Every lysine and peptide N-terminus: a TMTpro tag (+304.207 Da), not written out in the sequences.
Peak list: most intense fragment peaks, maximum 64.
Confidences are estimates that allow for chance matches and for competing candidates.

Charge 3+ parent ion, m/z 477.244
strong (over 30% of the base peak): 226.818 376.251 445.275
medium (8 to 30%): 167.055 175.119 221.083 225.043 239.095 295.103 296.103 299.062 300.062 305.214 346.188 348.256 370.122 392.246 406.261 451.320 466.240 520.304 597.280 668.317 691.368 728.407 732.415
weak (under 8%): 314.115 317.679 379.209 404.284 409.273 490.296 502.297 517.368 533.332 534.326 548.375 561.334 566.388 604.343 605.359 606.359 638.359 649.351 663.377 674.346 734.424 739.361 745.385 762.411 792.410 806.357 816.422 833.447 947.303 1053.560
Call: SQNGAAMSFGR
Match probability: 99%
Close rivals: none
Modified residues: only the fixed ones
Molecular formula: C53[13C]7H97N17[15N]2O19S
Bond coverage: 8 of 10
Assignments:
- 175.119: y1
- 305.214: intact tag
- 379.209: y3
- 392.246: b1
- 466.240: y4
- 502.297: b2-H2O
- 520.304: b2
- 597.280: y5
- 663.377: a4
- 668.317: y6
- 674.346: b4-NH3
- 691.368: b4
- 739.361: y7
- 745.385: b5-NH3
- 762.411: b5
- 816.422: b6-NH3
- 833.447: b6

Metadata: Proteolysis was carried out with trypsin. Run on Orbitrap Fusion Lumos.